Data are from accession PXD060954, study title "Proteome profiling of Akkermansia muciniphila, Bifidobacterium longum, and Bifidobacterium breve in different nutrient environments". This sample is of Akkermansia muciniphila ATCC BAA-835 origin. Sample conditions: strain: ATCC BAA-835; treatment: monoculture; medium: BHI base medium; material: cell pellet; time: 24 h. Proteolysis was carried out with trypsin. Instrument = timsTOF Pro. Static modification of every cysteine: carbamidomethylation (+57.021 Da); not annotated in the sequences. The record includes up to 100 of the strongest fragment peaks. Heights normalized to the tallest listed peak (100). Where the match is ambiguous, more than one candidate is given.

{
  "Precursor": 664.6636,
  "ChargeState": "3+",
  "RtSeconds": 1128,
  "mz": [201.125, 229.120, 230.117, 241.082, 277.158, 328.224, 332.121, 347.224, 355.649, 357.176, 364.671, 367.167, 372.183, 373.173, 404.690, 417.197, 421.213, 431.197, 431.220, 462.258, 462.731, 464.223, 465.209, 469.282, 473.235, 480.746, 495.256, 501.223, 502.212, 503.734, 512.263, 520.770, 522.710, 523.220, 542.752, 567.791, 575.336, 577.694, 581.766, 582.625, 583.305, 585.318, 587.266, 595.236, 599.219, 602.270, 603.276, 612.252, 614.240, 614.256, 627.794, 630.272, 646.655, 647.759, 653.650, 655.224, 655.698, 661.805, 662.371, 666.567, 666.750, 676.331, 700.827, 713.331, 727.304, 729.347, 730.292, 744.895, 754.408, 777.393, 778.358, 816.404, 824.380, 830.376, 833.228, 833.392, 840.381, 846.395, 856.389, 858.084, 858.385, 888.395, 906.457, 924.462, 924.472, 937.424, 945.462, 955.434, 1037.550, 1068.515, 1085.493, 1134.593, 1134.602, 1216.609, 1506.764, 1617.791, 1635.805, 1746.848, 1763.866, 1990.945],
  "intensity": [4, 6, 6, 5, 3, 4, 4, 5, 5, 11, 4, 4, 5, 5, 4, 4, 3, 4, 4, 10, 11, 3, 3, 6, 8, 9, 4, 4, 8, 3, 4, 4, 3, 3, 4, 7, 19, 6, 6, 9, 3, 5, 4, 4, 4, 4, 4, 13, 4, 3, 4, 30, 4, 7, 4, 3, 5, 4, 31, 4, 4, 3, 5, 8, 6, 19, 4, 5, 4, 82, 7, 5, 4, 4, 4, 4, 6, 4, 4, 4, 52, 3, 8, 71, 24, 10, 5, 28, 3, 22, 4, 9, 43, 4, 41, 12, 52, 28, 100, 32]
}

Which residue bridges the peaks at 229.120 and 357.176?
Gap of 128.056 observed, consistent with residue mass 128.059 for glutamine (Q).

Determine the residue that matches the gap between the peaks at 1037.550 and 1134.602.
Gap of 97.052 observed, consistent with residue mass 97.053 for proline (P).

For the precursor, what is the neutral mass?
1990.969 Da. Working: subtract the proton mass 1.00728 from the m/z, then multiply by 3.

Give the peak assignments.
y(15): 1763.866
y(7): 777.393
b(7): 858.385
y(14): 1635.805
y(10): 1134.602
y(13): 1506.764
y(6): 662.371
y(15)-NH3: 1746.848
b(8): 955.434
y(8): 924.472
b(9): 1068.515
y(5): 575.336
b(6): 729.347
y(14)-H2O: 1617.791
y(8)++: 462.731
b(3): 357.176
y(4): 462.258
b(8)-H2O: 937.424
int. EDKE: 502.212
int. PLFD: 473.235
y(8)-H2O: 906.457
b(2): 229.120
b(7)-H2O: 840.381
int. EDK: 373.173
y(13)-H2O++: 744.895
y(3): 347.224
b(12)-NH3++: 700.827
a(2): 201.125
int. SIDT: 417.197
y(9): 1037.550

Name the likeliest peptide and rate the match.
DLQEDKEPLFDSIDTVK
Probability: 99%

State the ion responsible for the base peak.
It is y(15) at m/z 1763.866: the last 15 residues (QEDKEPLFDSIDTVK), charge 1+.

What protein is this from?
Argininosuccinate lyase (argH, B2UQD9), residues 320 to 336.

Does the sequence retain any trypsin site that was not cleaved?
The enzyme failed to cut after K6, giving a count of 1.

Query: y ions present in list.
y3, y4, y5, y6, y7, y8, y9, y10, y13, y14 and y15.